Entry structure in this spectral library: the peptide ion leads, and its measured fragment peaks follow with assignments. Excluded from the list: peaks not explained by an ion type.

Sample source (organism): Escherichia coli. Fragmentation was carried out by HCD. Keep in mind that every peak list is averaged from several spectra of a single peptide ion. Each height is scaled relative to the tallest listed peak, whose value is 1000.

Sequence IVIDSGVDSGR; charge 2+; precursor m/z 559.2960
185.165/1000 (a2)
905.432/629 (y9)
677.321/550 (y7)
213.160/497 (b2)
792.347/489 (y8)
319.172/394 (y3)
175.119/246 (y1)
590.289/136 (y6)
201.124/126 (internal ID-28)
229.118/119 (internal ID)
232.141/97 (y2)
1004.500/93 (y10)
434.200/91 (y4)
158.093/84 (y1-17)
417.173/57 (y4-17)
112.087/57 (immonium R-17)
774.339/54 (y8-18)
272.125/54 (internal GVD)
887.422/41 (y9-18)
775.328/39 (y8-17)
533.269/38 (y5)
145.061/33 (internal SG)
244.129/29 (internal SGV)
226.119/26 (internal SGV-18)
316.151/25 (internal IDS)
Confidence: 99%

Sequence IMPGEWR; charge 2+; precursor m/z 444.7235
217.137/1000 (a2)
86.097/903 (immonium L/I)
70.066/891 (immonium P)
644.314/528 (y5)
322.661/441 (y5(2+))
361.198/337 (y2)
547.262/306 (y4)
175.119/232 (y1)
104.053/146 (immonium M)
245.132/110 (b2)
284.124/103 (internal PGE)
155.081/91 (internal PG)
490.240/54 (y3)
344.171/49 (y2-17)
159.092/49 (immonium W)
158.092/48 (y1-17)
84.045/44 (immonium E-18)
627.288/38 (y5-17)
127.087/36 (internal PG-28)
102.055/30 (immonium E)
470.203/24 (internal PGEW)
112.087/23 (immonium R-17)
Confidence: 99%